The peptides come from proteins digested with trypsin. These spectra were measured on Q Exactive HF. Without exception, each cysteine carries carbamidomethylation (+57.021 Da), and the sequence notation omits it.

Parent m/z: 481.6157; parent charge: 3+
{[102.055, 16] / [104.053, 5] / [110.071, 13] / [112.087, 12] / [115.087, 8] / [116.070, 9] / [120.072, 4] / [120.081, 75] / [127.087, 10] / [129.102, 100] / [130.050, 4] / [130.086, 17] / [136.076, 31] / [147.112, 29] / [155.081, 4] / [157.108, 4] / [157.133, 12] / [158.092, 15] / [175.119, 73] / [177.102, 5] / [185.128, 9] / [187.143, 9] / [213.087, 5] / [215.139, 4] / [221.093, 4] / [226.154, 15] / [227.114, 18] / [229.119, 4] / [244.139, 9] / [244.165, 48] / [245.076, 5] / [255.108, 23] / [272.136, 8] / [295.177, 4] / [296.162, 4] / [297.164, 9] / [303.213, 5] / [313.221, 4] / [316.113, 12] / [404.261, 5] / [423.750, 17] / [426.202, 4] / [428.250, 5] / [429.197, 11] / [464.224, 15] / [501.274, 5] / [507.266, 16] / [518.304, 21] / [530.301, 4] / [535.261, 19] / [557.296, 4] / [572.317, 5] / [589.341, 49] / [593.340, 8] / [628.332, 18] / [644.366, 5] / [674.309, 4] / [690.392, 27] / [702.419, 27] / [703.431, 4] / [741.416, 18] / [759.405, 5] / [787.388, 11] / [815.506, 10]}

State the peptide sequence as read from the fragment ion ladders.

Precursor neutral mass is 1441.825 Da (m/z 481.6157, charge state 3+).

Reading from the C-terminal end, the y series starts at water plus a proton (19.018):
y1 175.119: +156.101 = R
y2 303.213: +128.094 = K
y3 404.261: +101.048 = T
y4 518.304: +114.043 = N
y5 589.341: +71.037 = A
y6 702.419: +113.078 = L/I
y7 815.506: +113.087 = L/I
Going from the last y ion to the whole peptide (MH+): 627.33 = an unresolved gap

Series: b; read from: N-terminus; start: a proton (1.007):
b(n) 313.221: +312.214 = tentatively R + R
b(n) 428.250: +115.029 = D
b(n) 557.296: +129.046 = E
b(n) 628.332: +71.036 = A
b(n) 741.416: +113.084 = L/I

These singly charged ions give only part of the sequence: <gap 312.214>DEALLANTKR. Read L as L or I.

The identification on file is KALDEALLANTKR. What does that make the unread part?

- KAL: calculated 312.216, observed 312.214
Its calculated mass is 1441.825 Da, and the precursor gives 1441.825.

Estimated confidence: 0.99
Assignments:
y1	175.12
y5	589.34
y6	702.42
y4	518.30
b6	628.33
b7	741.42
imm(E)	102.06
y1-NH3	158.09
imm(R-NH3)	112.09
DEA internal	316.11
ALDE internal	429.20
y7	815.51
y5-NH3	572.32
y3	404.26
y4-NH3	501.27
y2	303.21
b4	428.25
b5	557.30
y1-H2O	157.11
y5++	295.18
b3	313.22